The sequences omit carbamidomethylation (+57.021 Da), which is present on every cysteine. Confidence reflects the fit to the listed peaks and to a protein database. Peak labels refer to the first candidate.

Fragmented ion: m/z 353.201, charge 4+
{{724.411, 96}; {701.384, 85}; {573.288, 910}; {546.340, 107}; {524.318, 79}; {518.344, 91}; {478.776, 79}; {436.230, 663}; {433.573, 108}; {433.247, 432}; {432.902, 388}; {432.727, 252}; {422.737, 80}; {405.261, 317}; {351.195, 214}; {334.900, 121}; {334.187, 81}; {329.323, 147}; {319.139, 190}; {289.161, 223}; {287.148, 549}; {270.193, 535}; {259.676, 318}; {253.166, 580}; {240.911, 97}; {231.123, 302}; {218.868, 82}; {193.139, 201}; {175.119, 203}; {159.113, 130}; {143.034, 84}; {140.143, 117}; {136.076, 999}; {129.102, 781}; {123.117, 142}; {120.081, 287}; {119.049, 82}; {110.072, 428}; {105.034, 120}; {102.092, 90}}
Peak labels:
m/z 110.072: imm. H
m/z 120.081: imm. F
m/z 136.076: imm. Y
m/z 175.119: y1
m/z 253.166: b2-NH3
m/z 270.193: b2
m/z 287.148: y4 2+
m/z 289.161: y2
m/z 351.195: y5 2+
m/z 405.261: a3
m/z 432.727: y6 2+
m/z 432.902: y9 3+
m/z 436.230: y3
m/z 478.776: b7-H2O 2+
m/z 518.344: a4
m/z 546.340: b4
m/z 573.288: y4
m/z 701.384: y5
Call: IRYLYKHFNR
Match confidence: 0.99
Molecular formula: C67H100N20O14
Calculated mass: 1408.7728 Da
Neutral mass: 1408.775 Da
Residues the ladder does not order: Y3-L4

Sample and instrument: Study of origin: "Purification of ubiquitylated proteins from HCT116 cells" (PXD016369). Sample organism: Homo sapiens. Experimental condition: strain: HCT116; material: cells; health: colon carcinoma; treatment: untreated; dose: 0 M; time: 0 min; extract: di-Gly peptide enrichment of TUBE-captured ubiquitylated proteins. For digestion, trypsin was used. The experiment used Q Exactive as its mass spectrometer.